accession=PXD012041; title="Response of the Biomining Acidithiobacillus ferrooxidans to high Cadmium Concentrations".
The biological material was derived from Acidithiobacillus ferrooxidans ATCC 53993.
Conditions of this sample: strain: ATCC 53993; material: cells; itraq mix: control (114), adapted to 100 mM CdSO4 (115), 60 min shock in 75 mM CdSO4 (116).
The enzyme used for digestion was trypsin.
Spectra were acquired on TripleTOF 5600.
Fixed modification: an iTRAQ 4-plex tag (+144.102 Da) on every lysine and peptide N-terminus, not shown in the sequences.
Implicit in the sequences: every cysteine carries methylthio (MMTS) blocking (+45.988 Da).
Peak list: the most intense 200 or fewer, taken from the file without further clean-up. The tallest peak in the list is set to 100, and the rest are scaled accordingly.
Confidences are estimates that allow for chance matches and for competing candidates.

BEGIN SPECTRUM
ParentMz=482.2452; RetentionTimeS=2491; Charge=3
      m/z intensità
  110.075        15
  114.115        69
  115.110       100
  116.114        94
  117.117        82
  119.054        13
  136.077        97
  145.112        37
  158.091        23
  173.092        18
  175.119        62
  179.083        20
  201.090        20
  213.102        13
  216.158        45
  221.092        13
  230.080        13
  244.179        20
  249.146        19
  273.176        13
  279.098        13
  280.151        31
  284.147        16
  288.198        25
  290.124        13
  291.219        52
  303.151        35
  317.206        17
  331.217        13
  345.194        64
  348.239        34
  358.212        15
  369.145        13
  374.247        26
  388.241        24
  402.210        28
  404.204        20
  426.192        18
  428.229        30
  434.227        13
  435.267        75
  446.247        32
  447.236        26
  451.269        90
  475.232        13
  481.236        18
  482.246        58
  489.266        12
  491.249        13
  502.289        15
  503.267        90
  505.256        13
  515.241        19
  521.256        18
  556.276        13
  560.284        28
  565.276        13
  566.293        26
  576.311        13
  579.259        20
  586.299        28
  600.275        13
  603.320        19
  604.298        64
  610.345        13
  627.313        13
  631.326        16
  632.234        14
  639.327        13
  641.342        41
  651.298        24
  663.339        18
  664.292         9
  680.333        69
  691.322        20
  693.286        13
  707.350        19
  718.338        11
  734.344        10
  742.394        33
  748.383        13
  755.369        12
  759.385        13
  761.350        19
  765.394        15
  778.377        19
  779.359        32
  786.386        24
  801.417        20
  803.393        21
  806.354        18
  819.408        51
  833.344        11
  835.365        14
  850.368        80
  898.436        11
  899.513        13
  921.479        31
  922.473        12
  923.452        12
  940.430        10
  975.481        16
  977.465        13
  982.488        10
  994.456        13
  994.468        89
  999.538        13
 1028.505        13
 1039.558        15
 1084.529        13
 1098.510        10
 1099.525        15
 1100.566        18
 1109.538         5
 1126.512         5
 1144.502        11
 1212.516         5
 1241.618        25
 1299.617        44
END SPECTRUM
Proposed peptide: AETYRNDYLR (almost certain, 99%)
Chemical formula: C60[13C]3H97N18[15N]O20
Precursor error: -6.3 ppm
Bond coverage: 6 of 9
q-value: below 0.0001
Source protein: Protein GrpE (grpE, B5ENA4)
Location: 27-36
Order taken from the database: A1-E2, T3-R5
What each peak is: y1 (175.119), y2 (288.198), y3 (451.269), y4 (566.293), y5 (680.333), y8 (1100.566), b2 (345.194), b5 (765.394), b7 (994.468), b8^2 (579.259), y1-NH3 (158.091), y6-NH3 (819.408), y7-NH3 (982.488), y7-H2O^2 (491.249), b3-H2O (428.229), b5-NH3 (748.383), precursor^3 (482.246), immonium Y (136.077), reporter ion (114.115), reporter ion (115.110), reporter ion (116.114), reporter ion (117.117)